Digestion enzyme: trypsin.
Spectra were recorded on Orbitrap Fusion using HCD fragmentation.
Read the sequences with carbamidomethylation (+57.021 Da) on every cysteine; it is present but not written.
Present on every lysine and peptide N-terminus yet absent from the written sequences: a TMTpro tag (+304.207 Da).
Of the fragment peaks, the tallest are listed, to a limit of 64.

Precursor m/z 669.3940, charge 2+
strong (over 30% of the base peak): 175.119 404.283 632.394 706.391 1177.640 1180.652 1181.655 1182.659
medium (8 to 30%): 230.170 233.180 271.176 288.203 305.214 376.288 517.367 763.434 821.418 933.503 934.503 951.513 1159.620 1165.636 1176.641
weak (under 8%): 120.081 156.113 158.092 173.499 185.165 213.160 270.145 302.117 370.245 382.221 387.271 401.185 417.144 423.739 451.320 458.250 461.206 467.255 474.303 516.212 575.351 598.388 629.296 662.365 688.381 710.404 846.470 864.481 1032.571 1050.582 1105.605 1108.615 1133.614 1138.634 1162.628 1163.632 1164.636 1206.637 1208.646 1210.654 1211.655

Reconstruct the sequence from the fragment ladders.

Neutral precursor mass: 1336.773 Da, from m/z 669.3940 at charge 2+.

y series, reading in from the C-terminus, initial value water plus a proton (19.018):
y1 175.119: +156.101 = R
y2 288.203: +113.084 = L/I
y3 387.271: +99.068 = V
y4 474.303: +87.032 = S
y5 575.351: +101.048 = T
y6 706.391: +131.040 = M
y7 821.418: +115.027 = D
y8 934.503: +113.085 = L/I
From the last y ion to the whole peptide (MH+): 403.28 = V with the terminal +304.21

b series, reading in from the N-terminus, initial value a proton (1.007):
b1 404.283: +403.276 = V with the terminal +304.21
b2 517.367: +113.084 = L/I
b3 632.394: +115.027 = D
b4 763.434: +131.040 = M
b5 864.481: +101.047 = T
b6 951.513: +87.032 = S
b7 1050.582: +99.069 = V
Between the last b ion and the whole peptide (MH+ - H2O): 269.19 = a gap that may be L/I + R (this step gives no order)

The sequence assigned to this spectrum is VLDMTSVIR, and its computed mass is 1336.771 Da. These steps cannot tell L from I.

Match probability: 99%
Annotation: 158.092 -> y1-NH3 | 175.119 -> y1 | 185.165 -> internal-VI-CO | 213.160 -> internal-VI | 271.176 -> y2-NH3 | 288.203 -> y2 | 305.214 -> whole tag | 370.245 -> y3-NH3 | 376.288 -> a1 | 387.271 -> y3 | 404.283 -> b1 | 461.206 -> internal-LDMT | 474.303 -> y4 | 517.367 -> b2 | 575.351 -> y5 | 632.394 -> b3 | 688.381 -> y6-H2O | 706.391 -> y6 | 763.434 -> b4 | 821.418 -> y7 | 846.470 -> b5-H2O | 864.481 -> b5 | 933.503 -> b6-H2O | 934.503 -> y8 | 951.513 -> b6 | 1032.571 -> b7-H2O | 1050.582 -> b7